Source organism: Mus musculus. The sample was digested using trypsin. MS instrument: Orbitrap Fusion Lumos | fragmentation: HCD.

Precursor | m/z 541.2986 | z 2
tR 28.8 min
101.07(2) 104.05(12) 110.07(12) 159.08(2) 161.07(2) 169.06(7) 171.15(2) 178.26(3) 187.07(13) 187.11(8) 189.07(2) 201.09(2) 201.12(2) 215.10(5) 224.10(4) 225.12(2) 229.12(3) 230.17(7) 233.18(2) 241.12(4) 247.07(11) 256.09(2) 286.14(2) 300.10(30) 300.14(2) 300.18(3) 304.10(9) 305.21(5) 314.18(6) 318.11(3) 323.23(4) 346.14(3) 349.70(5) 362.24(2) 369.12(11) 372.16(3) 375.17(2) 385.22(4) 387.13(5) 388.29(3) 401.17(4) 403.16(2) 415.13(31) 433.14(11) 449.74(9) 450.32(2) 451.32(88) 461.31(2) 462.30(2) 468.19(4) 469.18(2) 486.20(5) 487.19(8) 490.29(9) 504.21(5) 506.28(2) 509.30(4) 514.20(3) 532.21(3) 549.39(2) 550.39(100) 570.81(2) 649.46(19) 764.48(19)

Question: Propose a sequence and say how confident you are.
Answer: EGMDVVK[TMTpro], strong

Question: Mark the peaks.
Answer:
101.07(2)[?] 104.05(12)[Imm-M] 110.07(12)[?] 159.08(2)[a(2)] 161.07(2)[GM-CO internal] 169.06(7)[b(2)-H2O] 171.15(2)[?] 178.26(3)[?] 187.07(13)[b(2)] 187.11(8)[DV-CO internal] 189.07(2)[GM internal] 201.09(2)[?] 201.12(2)[?] 215.10(5)[DV internal] 224.10(4)[?] 225.12(2)[?] 229.12(3)[?] 230.17(7)[?] 233.18(2)[?] 241.12(4)[?] 247.07(11)[MD internal] 256.09(2)[?] 286.14(2)[?] 300.10(30)[b(3)-H2O] 300.14(2)[?] 300.18(3)[?] 304.10(9)[GMD internal] 305.21(5)[cleaved tag] 314.18(6)[?] 318.11(3)[b(3)] 323.23(4)[?] 346.14(3)[MDV internal] 349.70(5)[?] 362.24(2)[?] 369.12(11)[?] 372.16(3)[?] 375.17(2)[?] 385.22(4)[?] 387.13(5)[?] 388.29(3)[?] 401.17(4)[?] 403.16(2)[GMDV internal] 415.13(31)[b(4)-H2O] 433.14(11)[b(4)] 449.74(9)[?] 450.32(2)[?] 451.32(88)[y(1)] 461.31(2)[?] 462.30(2)[?] 468.19(4)[?] 469.18(2)[?] 486.20(5)[?] 487.19(8)[?] 490.29(9)[?] 504.21(5)[a(5)] 506.28(2)[?] 509.30(4)[?] 514.20(3)[b(5)-H2O] 532.21(3)[b(5)] 549.39(2)[?] 550.39(100)[y(2)] 570.81(2)[?] 649.46(19)[y(3)] 764.48(19)[y(4)]

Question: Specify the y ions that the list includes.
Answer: y1, y2, y3 and y4.

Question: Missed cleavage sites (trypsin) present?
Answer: Zero.

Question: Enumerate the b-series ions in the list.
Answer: b2, b3, b4 and b5.